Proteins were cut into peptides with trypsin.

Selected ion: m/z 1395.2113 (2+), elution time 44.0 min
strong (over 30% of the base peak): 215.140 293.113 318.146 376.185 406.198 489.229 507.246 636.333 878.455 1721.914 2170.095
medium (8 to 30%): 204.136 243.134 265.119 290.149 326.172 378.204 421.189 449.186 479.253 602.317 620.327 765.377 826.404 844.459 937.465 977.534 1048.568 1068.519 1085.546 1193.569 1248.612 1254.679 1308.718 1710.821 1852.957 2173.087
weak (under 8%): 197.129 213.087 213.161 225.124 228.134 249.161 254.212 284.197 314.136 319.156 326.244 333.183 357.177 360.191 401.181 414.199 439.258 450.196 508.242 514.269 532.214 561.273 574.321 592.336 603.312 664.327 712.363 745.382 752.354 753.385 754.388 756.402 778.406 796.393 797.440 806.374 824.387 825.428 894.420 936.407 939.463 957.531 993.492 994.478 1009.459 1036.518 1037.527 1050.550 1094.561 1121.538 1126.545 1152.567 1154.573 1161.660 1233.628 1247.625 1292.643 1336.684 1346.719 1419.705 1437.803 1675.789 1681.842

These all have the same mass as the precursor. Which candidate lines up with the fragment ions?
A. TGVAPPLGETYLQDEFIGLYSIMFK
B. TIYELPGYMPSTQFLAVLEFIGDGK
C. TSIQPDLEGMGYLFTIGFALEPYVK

Candidate B. Per candidate, the matched b and y ions number 0 for A, 20 for B and 0 for C.

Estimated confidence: 0.99
Fragment assignments:
y2+	204.136
y3+	319.156
y4+	376.185
y6+	636.333
y7+	765.377
y8+	878.455
y9+	977.534
y10+	1048.568
y11+	1161.660
y12+	1308.718
y16+	1721.914
y17+	1852.957
y20+	2170.095
y20++	1085.546
b2+	215.140
b3+	378.204
b4+	507.246
b5+	620.327
b8+	937.465
b9+	1068.519
b2-H2O+	197.129
b3-H2O+	360.191
b4-H2O+	489.229
b5-H2O+	602.317
b7-H2O+	756.402
a4+	479.253
a5+	592.336
VL internal	213.161
EL-H2O internal	225.124
EL internal	243.134
YE-CO internal	265.119
LAV internal	284.197
YE internal	293.113
PGY internal	318.146
IYE internal	406.198
PSTQ internal	414.199
PGYM internal	449.186